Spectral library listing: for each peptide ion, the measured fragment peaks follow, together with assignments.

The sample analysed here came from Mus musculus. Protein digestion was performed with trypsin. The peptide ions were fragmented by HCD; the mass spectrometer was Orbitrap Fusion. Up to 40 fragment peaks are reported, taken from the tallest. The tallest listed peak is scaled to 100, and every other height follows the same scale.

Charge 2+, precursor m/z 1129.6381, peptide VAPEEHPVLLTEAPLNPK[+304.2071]
110.0714 12 imm H
149.5628 9
149.5681 8
173.4810 5
173.4899 11
173.5019 45
173.5124 6
197.1283 5 int. PV
199.1077 6 int. PE-CO
221.1037 6
227.1027 10 int. PE
230.1702 6
235.1191 6 int. HP
263.1506 5
267.1093 8 int. EH
310.2137 8 int. PVL
356.1456 20 int. PEE
373.1716 7
451.3210 12 y1+
465.2098 12
493.2036 14 int. PEEH
526.2506 6 b5+
548.3739 100 y2+
564.2399 6
635.3145 15 a6+
662.4163 18 y3+
663.3101 23 b6+
760.3629 8 b7+
802.3971 6
859.4279 10 b8+
872.5518 32 y5+
943.5915 10 y6+
972.5153 7 b9+
973.5172 8 b9+ 13C
1045.0853 11
1085.5988 5 b10+
1173.6761 5 y8+
1174.6915 6
1387.7318 6
1596.9688 7
Chance of being right: 99%

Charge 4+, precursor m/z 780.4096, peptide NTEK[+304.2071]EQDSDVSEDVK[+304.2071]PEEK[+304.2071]
110.0716 16
173.4946 59
173.5044 59
188.1033 15 a2+
216.0986 24 b2+
230.1711 12
305.2156 28 tag ion
323.2269 11
388.2895 54
451.3219 23 y1+
477.4342 16
477.4756 13
477.5103 13
521.7675 16
532.3825 10 int. VK[+304.2071]
562.3561 27 y2-H2O+
580.3638 16 y2+
619.8849 33 y5++
663.4039 13 int. TEK[+304.2071]
669.4199 21 y6++
676.3216 11 b9++
691.3962 12 y3-H2O+
720.9219 11
726.9317 13 y7++
765.7253 12
777.4451 16 b4+
791.4547 21 y8++
805.4501 15
806.4611 100 y4+
834.9743 56 y9++
852.4692 33
884.4969 13 y10++
911.2892 11
925.5020 12 y16+++
942.0128 14 y11++
985.5336 24 y12++
1009.7678 12
1043.0459 17 y13++
1216.5273 11
1747.5332 11
Chance of being right: 99%

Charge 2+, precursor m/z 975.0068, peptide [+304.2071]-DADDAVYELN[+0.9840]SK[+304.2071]
108.4212 6
119.9576 7
124.6366 8
135.4702 9
156.0402 10
158.0416 9
173.4959 100
173.5055 39
181.3476 9
208.3678 8
230.1710 19
265.5248 10
305.2160 20 tag ion
405.9550 11
420.2455 26 b1+
451.3221 17 y1+
476.7353 12
476.8123 12
476.8683 18
476.9059 14
538.3560 66 y2+
606.3098 28 b3+
617.3185 12
640.2532 11
641.9211 12
653.3856 26 y3+
721.3373 40 b4+
766.4677 13 y4+
792.3742 39 b5+
836.6767 10
891.4439 52 b6+
895.5178 16 y5+
966.0093 22 p-H2O++
1054.5166 15 b7+
1058.5905 16
1183.5525 39 b8+
1296.6312 22 b9+
1411.6675 32 b10+
1787.8585 14
Chance of being right: 99%

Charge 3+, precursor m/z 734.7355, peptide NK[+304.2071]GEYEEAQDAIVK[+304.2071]
102.0551 15 imm E
110.0715 19
136.0760 36 imm Y
149.5450 8
149.5501 12
149.5598 28
149.5658 37
149.5710 14
149.5811 14
173.4890 13
173.5019 44
187.0714 10 int. GE
200.1033 9 int. AQ
230.0777 12
230.1139 8
230.1707 18
259.0934 9 int. EE
274.1797 8 b2++
293.1136 11 int. EY
305.2156 21 tag ion
315.1304 13 int. AQD
323.2262 18
341.1094 12
388.2888 18
404.1504 8
422.1555 10 int. EYE
450.3174 9
451.3215 73 y1+
547.3544 21 b2+
550.3903 100 y2+
591.0115 8
604.3760 8 b3+
663.4745 33 y3+
666.2554 8
702.3637 14
849.5375 19 y5+
896.4846 13 b5+
1025.5219 14 b6+
1154.5659 11 b7+
1724.8192 8
Chance of being right: 99%